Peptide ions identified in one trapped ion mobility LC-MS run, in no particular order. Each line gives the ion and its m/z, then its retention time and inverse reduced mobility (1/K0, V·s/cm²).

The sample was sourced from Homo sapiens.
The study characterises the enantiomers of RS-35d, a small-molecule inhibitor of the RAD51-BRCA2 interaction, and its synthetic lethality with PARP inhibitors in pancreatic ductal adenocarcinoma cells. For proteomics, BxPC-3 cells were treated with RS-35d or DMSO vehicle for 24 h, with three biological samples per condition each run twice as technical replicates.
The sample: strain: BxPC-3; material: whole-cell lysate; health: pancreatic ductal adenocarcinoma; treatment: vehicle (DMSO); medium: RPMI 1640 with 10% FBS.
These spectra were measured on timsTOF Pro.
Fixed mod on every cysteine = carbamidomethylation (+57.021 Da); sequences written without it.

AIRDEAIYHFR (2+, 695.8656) RT 23.7 min; 1/K0 = 0.976
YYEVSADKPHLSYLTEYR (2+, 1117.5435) RT 32.1 min; 1/K0 = 1.225
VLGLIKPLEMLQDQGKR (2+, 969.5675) RT 41.3 min; 1/K0 = 1.220
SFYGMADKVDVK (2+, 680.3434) RT 28.5 min; 1/K0 = 0.982
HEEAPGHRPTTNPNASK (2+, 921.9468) RT 7.4 min; 1/K0 = 1.089
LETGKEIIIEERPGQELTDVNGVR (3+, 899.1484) RT 33.4 min; 1/K0 = 1.002
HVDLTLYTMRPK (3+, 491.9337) RT 28.1 min; 1/K0 = 0.813
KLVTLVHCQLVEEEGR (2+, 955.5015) RT 27.9 min; 1/K0 = 1.150
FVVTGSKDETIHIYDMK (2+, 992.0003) RT 32.0 min; 1/K0 = 1.206
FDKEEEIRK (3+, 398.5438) RT 12.5 min; 1/K0 = 0.695
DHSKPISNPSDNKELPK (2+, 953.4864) RT 15.2 min; 1/K0 = 1.119
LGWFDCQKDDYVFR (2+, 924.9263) RT 41.6 min; 1/K0 = 1.186
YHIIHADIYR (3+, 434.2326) RT 22.6 min; 1/K0 = 0.798
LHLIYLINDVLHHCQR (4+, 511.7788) RT 43.6 min; 1/K0 = 0.813
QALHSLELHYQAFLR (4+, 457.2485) RT 36.0 min; 1/K0 = 0.841
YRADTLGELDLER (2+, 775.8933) RT 32.1 min; 1/K0 = 1.036
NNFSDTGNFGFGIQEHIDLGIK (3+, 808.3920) RT 58.0 min; 1/K0 = 0.956
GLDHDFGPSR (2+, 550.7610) RT 19.1 min; 1/K0 = 0.865
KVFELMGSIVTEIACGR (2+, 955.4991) RT 50.8 min; 1/K0 = 1.180
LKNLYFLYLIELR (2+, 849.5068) RT 53.4 min; 1/K0 = 1.117
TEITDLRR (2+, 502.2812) RT 17.7 min; 1/K0 = 0.847
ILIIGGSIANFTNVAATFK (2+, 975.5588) RT 55.6 min; 1/K0 = 1.298
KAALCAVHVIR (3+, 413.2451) RT 18.7 min; 1/K0 = 0.780
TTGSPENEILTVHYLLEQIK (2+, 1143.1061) RT 51.9 min; 1/K0 = 1.319
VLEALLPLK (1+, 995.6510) RT 42.7 min; 1/K0 = 1.222
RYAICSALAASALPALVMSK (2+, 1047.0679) RT 46.9 min; 1/K0 = 1.228
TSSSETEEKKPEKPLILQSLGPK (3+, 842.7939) RT 25.6 min; 1/K0 = 1.008
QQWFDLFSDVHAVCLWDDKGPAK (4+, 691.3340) RT 52.6 min; 1/K0 = 0.908
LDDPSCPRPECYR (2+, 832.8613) RT 20.1 min; 1/K0 = 1.059
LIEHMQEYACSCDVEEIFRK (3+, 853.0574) RT 37.0 min; 1/K0 = 1.067
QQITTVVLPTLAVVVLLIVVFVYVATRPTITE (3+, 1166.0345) RT 59.1 min; 1/K0 = 1.386
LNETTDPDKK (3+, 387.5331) RT 7.9 min; 1/K0 = 0.696
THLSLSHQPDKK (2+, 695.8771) RT 7.6 min; 1/K0 = 0.982
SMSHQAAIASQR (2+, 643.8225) RT 12.7 min; 1/K0 = 0.930
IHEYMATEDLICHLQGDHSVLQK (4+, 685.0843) RT 37.0 min; 1/K0 = 0.922
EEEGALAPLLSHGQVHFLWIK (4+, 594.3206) RT 48.6 min; 1/K0 = 0.903
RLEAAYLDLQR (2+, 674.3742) RT 29.2 min; 1/K0 = 0.987
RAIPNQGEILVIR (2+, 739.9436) RT 30.1 min; 1/K0 = 1.040
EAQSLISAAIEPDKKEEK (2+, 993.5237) RT 26.6 min; 1/K0 = 1.267
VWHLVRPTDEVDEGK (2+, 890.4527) RT 26.3 min; 1/K0 = 1.115
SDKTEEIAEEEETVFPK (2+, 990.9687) RT 33.5 min; 1/K0 = 1.142
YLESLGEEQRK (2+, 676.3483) RT 19.7 min; 1/K0 = 0.994
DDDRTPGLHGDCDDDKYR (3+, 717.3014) RT 16.8 min; 1/K0 = 0.874
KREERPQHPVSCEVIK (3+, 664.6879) RT 12.6 min; 1/K0 = 0.858
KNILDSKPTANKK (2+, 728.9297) RT 11.3 min; 1/K0 = 1.014
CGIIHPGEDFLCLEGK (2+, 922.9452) RT 40.1 min; 1/K0 = 1.127
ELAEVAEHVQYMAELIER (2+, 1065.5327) RT 50.9 min; 1/K0 = 1.244
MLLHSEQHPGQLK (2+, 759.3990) RT 17.5 min; 1/K0 = 1.059
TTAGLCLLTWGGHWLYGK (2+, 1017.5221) RT 51.4 min; 1/K0 = 1.297